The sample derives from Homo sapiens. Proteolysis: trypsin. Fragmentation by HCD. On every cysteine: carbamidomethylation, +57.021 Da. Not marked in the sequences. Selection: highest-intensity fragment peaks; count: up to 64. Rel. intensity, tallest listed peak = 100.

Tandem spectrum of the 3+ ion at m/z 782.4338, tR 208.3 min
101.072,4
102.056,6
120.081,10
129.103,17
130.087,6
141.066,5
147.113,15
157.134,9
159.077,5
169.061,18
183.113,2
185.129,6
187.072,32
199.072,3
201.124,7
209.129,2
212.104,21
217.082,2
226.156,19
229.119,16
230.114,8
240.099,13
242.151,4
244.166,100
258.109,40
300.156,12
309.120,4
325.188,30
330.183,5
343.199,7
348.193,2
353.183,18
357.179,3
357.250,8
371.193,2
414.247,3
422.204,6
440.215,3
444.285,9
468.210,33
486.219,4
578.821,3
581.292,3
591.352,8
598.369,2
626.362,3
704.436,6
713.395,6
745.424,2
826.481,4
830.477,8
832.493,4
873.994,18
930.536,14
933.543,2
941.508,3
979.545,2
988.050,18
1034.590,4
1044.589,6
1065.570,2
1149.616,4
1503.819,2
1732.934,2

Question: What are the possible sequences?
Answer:
1. EGALDLSGLRAIDTTQLFSLPK (almost certain)

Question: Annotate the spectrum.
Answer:
ion	m/z
immonium Q	101.072
a1	102.056
immonium F	120.081
y1-H2O	129.103
y1-NH3	130.087
y1	147.113
AL-CO internal	157.134
a2	159.077
b2-H2O	169.061
LS-H2O internal	183.113
AL internal	185.129
b2	187.072
DT-H2O internal	199.072
LS internal	201.124
DT internal	217.082
y2-H2O	226.156
LD internal	229.119
a3	230.114
b3-H2O	240.099
QL internal	242.151
y2	244.166
b3	258.109
ALD internal	300.156
LFS-H2O internal	330.183
a4	343.199
LFS internal	348.193
b4-H2O	353.183
GALD internal	357.179
y3	357.250
b4	371.193
SGLR internal	414.247
y4	444.285
b5-H2O	468.210
b5	486.219
b6-H2O	581.292
y5	591.352
y6	704.436
y13 2+	745.424
y15 2+	830.477
y7	832.493
y16 2+	873.994
y17 2+	930.536
y8	933.543
y18-NH3 2+	979.545
y18 2+	988.050
y9	1034.590
y19 2+	1044.589
b11-H2O	1065.570
y10	1149.616

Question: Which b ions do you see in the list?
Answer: b2, b3, b4 and b5.